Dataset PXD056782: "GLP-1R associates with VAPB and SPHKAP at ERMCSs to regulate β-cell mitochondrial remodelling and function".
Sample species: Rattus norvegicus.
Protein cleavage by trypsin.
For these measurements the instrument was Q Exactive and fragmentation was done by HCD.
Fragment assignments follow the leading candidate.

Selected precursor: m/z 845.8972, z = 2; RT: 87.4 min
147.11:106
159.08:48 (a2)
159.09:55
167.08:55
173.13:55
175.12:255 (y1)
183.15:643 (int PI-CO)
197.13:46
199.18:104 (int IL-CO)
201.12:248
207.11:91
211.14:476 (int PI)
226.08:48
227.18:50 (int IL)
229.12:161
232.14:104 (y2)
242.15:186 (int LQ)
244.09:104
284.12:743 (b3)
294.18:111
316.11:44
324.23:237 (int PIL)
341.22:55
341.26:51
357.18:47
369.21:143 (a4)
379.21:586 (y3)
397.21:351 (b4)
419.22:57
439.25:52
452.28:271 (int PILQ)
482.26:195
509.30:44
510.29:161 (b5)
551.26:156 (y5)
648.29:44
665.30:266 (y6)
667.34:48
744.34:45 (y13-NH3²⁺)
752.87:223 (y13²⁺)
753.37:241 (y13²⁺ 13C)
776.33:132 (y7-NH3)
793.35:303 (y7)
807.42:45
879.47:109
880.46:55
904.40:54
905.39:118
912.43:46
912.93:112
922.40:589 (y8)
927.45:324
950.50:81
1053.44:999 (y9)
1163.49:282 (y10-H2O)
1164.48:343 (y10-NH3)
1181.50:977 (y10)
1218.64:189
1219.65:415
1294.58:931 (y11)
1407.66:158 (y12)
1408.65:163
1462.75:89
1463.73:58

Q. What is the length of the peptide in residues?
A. Residue count: 15.

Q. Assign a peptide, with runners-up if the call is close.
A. DAPILQMEQNGDFGR
Probability correct: 99%